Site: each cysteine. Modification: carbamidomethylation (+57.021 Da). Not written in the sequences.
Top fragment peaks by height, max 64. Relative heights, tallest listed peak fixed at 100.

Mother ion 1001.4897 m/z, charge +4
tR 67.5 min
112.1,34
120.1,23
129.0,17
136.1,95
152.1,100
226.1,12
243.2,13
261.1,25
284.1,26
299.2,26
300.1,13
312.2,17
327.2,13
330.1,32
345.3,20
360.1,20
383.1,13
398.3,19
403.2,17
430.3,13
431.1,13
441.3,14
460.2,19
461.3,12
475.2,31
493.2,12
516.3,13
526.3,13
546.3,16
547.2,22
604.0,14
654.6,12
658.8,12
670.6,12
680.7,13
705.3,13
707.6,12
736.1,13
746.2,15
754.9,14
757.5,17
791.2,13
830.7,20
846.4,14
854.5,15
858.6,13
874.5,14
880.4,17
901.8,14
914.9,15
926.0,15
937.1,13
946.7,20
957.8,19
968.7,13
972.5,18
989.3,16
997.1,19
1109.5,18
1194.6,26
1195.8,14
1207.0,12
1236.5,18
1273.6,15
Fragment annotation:
120.1	imm. F
129.0	a2 or y1-H2O
136.1	imm. Y
261.1	y2
327.2	b4
360.1	y3
475.2	y4
854.5	y7
972.5	b10-NH3
989.3	b10
Best match: VGGIVANNTYPADFIYQNMMIESNIIHAAHQNDVNK with an M+1 precursor
Assignment confidence: fair
Other possibilities: VGGIVANNTYPADFIYQN(deam)MMIESNIIHAAHQNDVNK, speculative
The extra dalton could be deamidation or an isotope peak.

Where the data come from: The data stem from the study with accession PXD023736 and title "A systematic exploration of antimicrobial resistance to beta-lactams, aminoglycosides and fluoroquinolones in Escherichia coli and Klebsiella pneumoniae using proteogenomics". The sample derives from Escherichia coli. The proteins had been digested by trypsin. The instrument was Orbitrap Fusion Lumos, and the fragmentation method was HCD. Fragment m/z values are accurate only to about 0.5.